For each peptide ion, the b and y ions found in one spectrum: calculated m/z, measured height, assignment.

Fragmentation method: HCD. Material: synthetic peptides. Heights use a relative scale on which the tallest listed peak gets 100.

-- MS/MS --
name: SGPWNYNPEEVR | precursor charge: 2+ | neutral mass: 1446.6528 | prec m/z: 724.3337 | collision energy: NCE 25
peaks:
(175.119,9) [y1]
(242.114,11) [b3]
(274.187,14) [y2]
(403.230,5) [y3]
(428.193,9) [b4]
(532.273,2) [y4]
(542.236,10) [b5]
(603.781,2) [y9^2]
(629.325,73) [y5]
(652.307,100) [y10^2]
(680.818,8) [y11^2]
(705.299,10) [b6]
(743.368,77) [y6]
(819.342,8) [b7]
(906.432,53) [y7]
(1020.474,50) [y8]
(1174.480,2) [b10]
(1206.554,12) [y9]
(1273.548,1) [b11]
(1303.607,1) [y10]

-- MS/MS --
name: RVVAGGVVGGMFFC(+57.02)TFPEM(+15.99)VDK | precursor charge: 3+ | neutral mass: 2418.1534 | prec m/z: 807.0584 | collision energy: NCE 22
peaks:
(147.113,5) [y1]
(262.140,12) [y2]
(355.245,4) [b3]
(361.208,6) [y3]
(367.673,9) [y6^2]
(398.245,4) [b9^2]
(426.756,14) [b10^2]
(441.207,6) [y7^2]
(491.731,3) [y8^2]
(492.276,12) [b11^2]
(508.244,4) [y4]
(565.811,25) [b12^2]
(571.746,12) [y9^2]
(637.286,5) [y5]
(645.281,18) [y10^2]
(718.815,11) [y11^2]
(734.339,100) [y6]
(738.462,13) [b8]
(769.884,16) [b15^2]
(784.335,2) [y12^2]
(795.484,4) [b9]
(841.357,4) [y14^2]
(843.418,16) [b16^2]
(852.505,24) [b10]
(881.407,32) [y7]
(890.891,2) [y15^2]
(956.466,3) [b18^2]
(982.455,34) [y8]
(983.545,33) [b11]
(1029.984,4) [b19^2]
(1079.518,7) [b20^2]
(1130.614,23) [b12]
(1142.486,34) [y9]
(1277.682,8) [b13]
(1289.554,26) [y10]
(1436.622,11) [y11]
(1681.706,2) [y14]
(1685.829,3) [b16]

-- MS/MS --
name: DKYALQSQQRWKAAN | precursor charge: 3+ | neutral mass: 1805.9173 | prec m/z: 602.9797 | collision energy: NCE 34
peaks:
(133.061,88) [y1]
(204.098,27) [y2]
(244.129,100) [b2]
(275.135,12) [y3]
(403.230,18) [y4]
(407.193,54) [b3]
(478.230,18) [b4]
(501.267,4) [y8^2]
(544.783,14) [y9^2]
(589.309,5) [y5]
(591.314,18) [b5]
(608.813,23) [y10^2]
(609.815,7) [b10^2]
(665.355,29) [y11^2]
(700.873,41) [y12^2]
(745.410,7) [y6]
(766.902,2) [b12^2]
(782.405,38) [y13^2]
(802.421,2) [b13^2]
(873.469,7) [y7]
(1001.528,4) [y8]
(1088.560,9) [y9]

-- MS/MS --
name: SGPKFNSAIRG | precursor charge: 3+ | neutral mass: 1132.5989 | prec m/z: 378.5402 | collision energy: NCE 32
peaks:
(145.061,26) [b2]
(208.634,2) [y4^2]
(232.140,18) [y2]
(242.114,3) [b3]
(259.142,2) [b5^2]
(345.224,100) [y3]
(370.208,6) [b4]
(416.262,53) [y4]
(446.754,8) [y8^2]
(495.280,4) [y9^2]
(503.294,35) [y5]
(517.277,12) [b5]
(523.791,2) [y10^2]
(617.337,22) [y6]
(631.320,10) [b6]
(718.352,3) [b7]
(764.405,43) [y7]
(892.500,10) [y8]

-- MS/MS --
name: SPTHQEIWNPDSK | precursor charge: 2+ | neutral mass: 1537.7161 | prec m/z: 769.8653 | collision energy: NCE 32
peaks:
(147.113,31) [y1]
(185.092,20) [b2]
(234.145,91) [y2]
(286.140,9) [b3]
(349.172,13) [y3]
(423.199,19) [b4]
(446.225,100) [y4]
(551.257,19) [b5]
(560.267,28) [y5]
(627.299,37) [y10^2]
(677.823,9) [y11^2]
(680.300,35) [b6]
(726.349,15) [y12^2]
(746.347,28) [y6]
(793.384,41) [b7]
(859.431,11) [y7]
(979.463,22) [b8]
(988.473,26) [y8]
(1093.506,33) [b9]
(1116.532,24) [y9]
(1190.559,4) [b10]
(1253.591,13) [y10]
(1305.586,9) [b11]
(1354.639,7) [y11]

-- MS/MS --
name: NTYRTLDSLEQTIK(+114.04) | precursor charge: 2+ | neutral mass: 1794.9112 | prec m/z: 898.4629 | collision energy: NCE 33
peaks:
(216.098,3) [b2]
(261.156,100) [y1]
(374.240,37) [y2]
(475.287,13) [y3]
(476.230,3) [b8^2]
(535.262,6) [b4]
(597.293,7) [b10^2]
(711.847,5) [b12^2]
(732.389,2) [y5]
(749.394,8) [b6]
(841.441,29) [y13^2]
(864.421,40) [b7]
(951.453,17) [b8]
(1047.532,3) [y8]
(1064.537,32) [b9]
(1193.580,53) [b10]
(1321.638,26) [b11]
(1422.686,21) [b12]
(1535.770,17) [b13]

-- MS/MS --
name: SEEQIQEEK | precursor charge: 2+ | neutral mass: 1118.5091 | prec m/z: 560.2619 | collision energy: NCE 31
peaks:
(147.113,39) [y1]
(217.082,93) [b2]
(276.155,27) [y2]
(346.124,20) [b3]
(405.198,25) [y3]
(474.183,19) [b4]
(533.257,51) [y4]
(587.267,8) [b5]
(646.341,48) [y5]
(774.399,37) [y6]
(903.442,100) [y7]

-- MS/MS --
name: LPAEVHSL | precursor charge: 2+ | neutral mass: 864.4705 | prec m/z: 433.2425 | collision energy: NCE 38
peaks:
(110.071,100) [H immonium]
(132.102,14) [y1]
(211.144,10) [b2]
(219.134,31) [y2]
(282.181,2) [b3]
(356.193,93) [y3]
(367.695,17) [b7^2]
(376.701,29) [y7^2]
(411.224,4) [b4]
(455.261,18) [y4]
(510.292,2) [b5]
(584.304,16) [y5]
(655.341,54) [y6]
(734.383,5) [b7]
(752.394,12) [y7]

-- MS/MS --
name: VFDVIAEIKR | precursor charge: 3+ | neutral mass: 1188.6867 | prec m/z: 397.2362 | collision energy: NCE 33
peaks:
(175.119,32) [y1]
(247.144,4) [b2]
(303.214,7) [y2]
(308.692,8) [y5^2]
(362.171,14) [b3]
(365.235,9) [y6^2]
(416.298,15) [y3]
(472.282,3) [y8^2]
(545.341,23) [y4]
(616.378,100) [y5]
(729.462,65) [y6]
(828.530,15) [y7]
(943.557,12) [y8]

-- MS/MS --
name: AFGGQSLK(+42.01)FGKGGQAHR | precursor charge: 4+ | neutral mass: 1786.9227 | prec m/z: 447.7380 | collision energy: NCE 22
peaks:
(175.119,1) [y1]
(219.113,23) [b2]
(276.134,1) [b3]
(319.839,3) [y9^3]
(376.540,5) [y10^3]
(377.209,3) [y7^2]
(383.215,1) [y3]
(405.720,15) [y8^2]
(414.235,4) [y11^3]
(443.246,12) [y12^3]
(461.214,1) [b5]
(479.254,40) [y9^2]
(485.932,11) [y13^3]
(504.939,9) [y14^3]
(518.267,30) [b10^2]
(523.946,100) [y15^3]
(548.246,4) [b6]
(564.307,52) [y10^2]
(572.969,13) [y16^3]
(620.849,16) [y11^2]
(625.316,6) [y6]
(661.330,1) [b7]
(664.365,59) [y12^2]
(728.394,4) [y13^2]